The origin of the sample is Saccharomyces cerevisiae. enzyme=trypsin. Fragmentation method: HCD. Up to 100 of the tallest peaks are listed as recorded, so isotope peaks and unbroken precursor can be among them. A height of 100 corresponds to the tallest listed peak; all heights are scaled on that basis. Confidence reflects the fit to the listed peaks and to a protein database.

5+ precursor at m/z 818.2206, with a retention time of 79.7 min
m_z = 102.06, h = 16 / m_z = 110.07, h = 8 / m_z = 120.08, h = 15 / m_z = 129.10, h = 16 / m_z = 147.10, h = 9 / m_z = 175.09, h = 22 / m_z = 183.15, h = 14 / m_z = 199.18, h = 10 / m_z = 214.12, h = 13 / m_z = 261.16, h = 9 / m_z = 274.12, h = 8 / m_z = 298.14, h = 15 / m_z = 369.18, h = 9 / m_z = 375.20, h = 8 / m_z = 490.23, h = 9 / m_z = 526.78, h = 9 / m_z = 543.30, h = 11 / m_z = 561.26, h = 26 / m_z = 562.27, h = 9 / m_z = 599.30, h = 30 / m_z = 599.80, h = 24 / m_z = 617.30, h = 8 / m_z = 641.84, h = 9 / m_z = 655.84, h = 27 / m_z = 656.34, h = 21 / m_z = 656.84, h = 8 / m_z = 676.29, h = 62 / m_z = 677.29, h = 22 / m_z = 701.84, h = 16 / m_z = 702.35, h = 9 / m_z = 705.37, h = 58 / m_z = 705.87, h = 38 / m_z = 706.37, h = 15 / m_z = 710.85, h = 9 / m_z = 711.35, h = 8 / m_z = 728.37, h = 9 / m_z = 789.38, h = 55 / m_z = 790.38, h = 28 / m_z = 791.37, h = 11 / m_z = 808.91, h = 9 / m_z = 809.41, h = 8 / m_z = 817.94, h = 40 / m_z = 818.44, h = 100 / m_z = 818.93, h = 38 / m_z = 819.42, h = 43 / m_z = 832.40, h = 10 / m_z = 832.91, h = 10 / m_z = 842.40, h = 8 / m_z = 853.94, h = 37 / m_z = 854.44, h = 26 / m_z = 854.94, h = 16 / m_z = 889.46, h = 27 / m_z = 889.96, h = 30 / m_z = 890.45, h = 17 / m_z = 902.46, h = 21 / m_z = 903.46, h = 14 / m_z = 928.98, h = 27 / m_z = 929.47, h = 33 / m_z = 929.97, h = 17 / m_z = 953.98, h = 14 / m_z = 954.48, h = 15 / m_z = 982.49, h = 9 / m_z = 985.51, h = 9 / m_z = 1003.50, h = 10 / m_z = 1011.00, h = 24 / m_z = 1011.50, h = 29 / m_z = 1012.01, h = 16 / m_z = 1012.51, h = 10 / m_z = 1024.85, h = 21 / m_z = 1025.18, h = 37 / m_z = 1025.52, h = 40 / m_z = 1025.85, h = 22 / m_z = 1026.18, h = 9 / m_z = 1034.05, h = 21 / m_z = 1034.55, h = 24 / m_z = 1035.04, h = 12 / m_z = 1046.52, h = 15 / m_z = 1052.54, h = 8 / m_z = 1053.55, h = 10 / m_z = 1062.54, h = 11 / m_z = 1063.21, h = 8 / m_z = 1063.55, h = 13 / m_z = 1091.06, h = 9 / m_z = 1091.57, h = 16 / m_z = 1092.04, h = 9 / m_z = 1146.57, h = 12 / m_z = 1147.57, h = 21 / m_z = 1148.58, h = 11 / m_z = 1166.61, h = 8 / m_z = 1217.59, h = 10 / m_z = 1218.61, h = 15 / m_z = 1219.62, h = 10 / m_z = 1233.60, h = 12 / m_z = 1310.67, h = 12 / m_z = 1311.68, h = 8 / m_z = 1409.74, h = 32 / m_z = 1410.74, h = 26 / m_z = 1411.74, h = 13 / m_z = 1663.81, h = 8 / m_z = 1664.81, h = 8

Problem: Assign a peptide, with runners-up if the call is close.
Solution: FSGGSHGFLIGHIVPEAAEGGPIGLVRDGDEIIIDADNNK
Confidence: 99%

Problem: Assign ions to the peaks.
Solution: 102.06 = imm(E); 110.07 = imm(H); 120.08 = imm(F); 129.10 = y(1)-H2O; 261.16 = y(2); 274.12 = b(3)-H2O; 298.14 = int PEA; 369.18 = int PEAA; 375.20 = y(3); 490.23 = y(4); 561.26 = y(5); 562.27 = y(5) 13C; 599.30 = b(12)++; 599.80 = b(12)++ 13C; 655.84 = b(13)++; 656.34 = b(13)++ 13C; 656.84 = b(13)++ 13C2; 676.29 = y(6); 677.29 = y(6) 13C; 705.37 = b(14)++; 705.87 = b(14)++ 13C; 706.37 = b(14)++ 13C2; 789.38 = y(7); 790.38 = y(7) 13C; 853.94 = b(17)++; 854.44 = b(17)++ 13C; 854.94 = b(17)++ 13C2; 889.46 = b(18)++; 889.96 = b(18)++ 13C; 890.45 = b(18)++ 13C2; 902.46 = y(8); 903.46 = y(8) 13C; 928.98 = y(17)++; 929.47 = y(17)++ 13C; 929.97 = y(17)++ 13C2; 953.98 = b(19)++; 954.48 = b(19)++ 13C; 982.49 = b(20)++; 985.51 = y(18)++; 1003.50 = b(10); 1011.00 = b(21)++; 1011.50 = b(21)++ 13C; 1024.85 = b(31)+++; 1025.18 = b(31)+++ 13C; 1025.52 = b(31)+++ 13C2; 1025.85 = b(31)+++ 13C3; 1034.05 = y(19)++; 1034.55 = y(19)++ 13C; 1035.04 = y(19)++ 13C2; 1053.55 = y(20)-H2O++; 1062.54 = y(20)++; 1091.06 = y(21)++; 1091.57 = y(21)++ 13C; 1146.57 = y(22)-H2O++; 1217.59 = y(24)-H2O++; 1310.67 = b(13); 1311.68 = b(13) 13C; 1409.74 = b(14); 1410.74 = b(14) 13C; 1411.74 = b(14) 13C2

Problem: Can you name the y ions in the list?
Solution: y2, y3, y4, y5, y6, y7, y8, y17, y18, y19, y20 and y21.

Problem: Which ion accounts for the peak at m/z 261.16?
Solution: That peak, m/z 261.16, is y(2): the last 2 residues (NK), charge 1+.